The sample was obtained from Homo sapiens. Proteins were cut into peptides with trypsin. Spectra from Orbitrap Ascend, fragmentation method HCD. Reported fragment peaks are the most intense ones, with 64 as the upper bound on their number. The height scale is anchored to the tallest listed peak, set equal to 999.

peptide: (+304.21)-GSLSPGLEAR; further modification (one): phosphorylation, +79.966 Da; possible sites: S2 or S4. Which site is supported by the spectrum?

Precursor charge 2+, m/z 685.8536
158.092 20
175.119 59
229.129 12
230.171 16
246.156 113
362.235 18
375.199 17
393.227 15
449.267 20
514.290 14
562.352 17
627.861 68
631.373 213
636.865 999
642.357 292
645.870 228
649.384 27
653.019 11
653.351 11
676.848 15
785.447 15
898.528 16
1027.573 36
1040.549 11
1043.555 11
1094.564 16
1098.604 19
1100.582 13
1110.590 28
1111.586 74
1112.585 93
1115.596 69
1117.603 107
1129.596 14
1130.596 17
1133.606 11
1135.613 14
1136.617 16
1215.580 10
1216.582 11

b2 at 449.267 and b3 at 562.352: consistent with S4, not with S2. The site is S4, and the peptide is written (+304.21)-GSLS(+79.97)PGLEAR.

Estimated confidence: 99%
Ions assigned:
158.092	y1-NH3
175.119	y1
229.129	y2-NH3
246.156	y2
362.235	b1
375.199	y3
449.267	b2
562.352	b3
631.373	b4-H3PO4
636.865	parent-H3PO4++
642.357	y6
676.848	parent-H2O++
785.447	b6-H3PO4
898.528	b7-H3PO4
1027.573	b8-H3PO4
1098.604	b9-H3PO4